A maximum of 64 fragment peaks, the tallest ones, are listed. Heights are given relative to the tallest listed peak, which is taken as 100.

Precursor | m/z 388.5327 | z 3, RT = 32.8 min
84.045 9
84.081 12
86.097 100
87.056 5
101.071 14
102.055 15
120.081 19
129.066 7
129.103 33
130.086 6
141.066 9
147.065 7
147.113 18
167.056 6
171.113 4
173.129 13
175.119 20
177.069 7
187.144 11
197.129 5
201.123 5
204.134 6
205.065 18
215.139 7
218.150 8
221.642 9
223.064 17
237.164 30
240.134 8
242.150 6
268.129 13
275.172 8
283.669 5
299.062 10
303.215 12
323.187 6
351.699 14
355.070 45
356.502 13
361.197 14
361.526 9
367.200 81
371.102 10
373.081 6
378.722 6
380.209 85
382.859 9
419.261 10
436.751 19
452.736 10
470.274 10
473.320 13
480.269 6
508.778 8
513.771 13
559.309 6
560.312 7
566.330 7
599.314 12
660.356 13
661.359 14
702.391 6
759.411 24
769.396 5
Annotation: 86.097 -> imm L/I, 380.209 -> y8++, 367.200 -> prec-CH4SO+++, 237.164 -> y4++, 759.411 -> y8, 175.119 -> y1, 436.751 -> y9++, 205.065 -> b2, 351.699 -> y7++, 473.320 -> y4, 303.215 -> y2, 84.081 -> imm K-NH3, 382.859 -> prec-NH3+++, 141.066 -> b2-CH4SO, 508.778 -> y11++, 177.069 -> a2, 323.187 -> y6++, 480.269 -> y10++, 702.391 -> y7
Peptide call: M(ox)GSIGGGDGIKR
Reliability: very high, 99%
Modified residues: oxidation on M1; Elemental formula: C46H82N16O17S; Bonds covered: 9 of 11; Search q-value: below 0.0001; Protein match: Intermembrane lipid transfer protein Vps13 (Vps13, A1Z713); Protein positions: 1052-1063; Protein's organism: Drosophila melanogaster; Residues whose order the peaks leave open: G7-D8, G9-I10

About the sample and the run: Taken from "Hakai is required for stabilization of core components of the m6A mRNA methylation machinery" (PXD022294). Sample origin: Drosophila melanogaster. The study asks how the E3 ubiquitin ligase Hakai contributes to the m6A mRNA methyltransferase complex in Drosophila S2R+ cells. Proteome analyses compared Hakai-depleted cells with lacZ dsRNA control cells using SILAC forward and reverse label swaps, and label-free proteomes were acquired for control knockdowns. The sample: strain: S2R+; material: cells; genotype: control knockdown (lacZ dsRNA). The proteins were cleaved with trypsin. Acquisition details: instrument Q Exactive Plus, fragmentation HCD.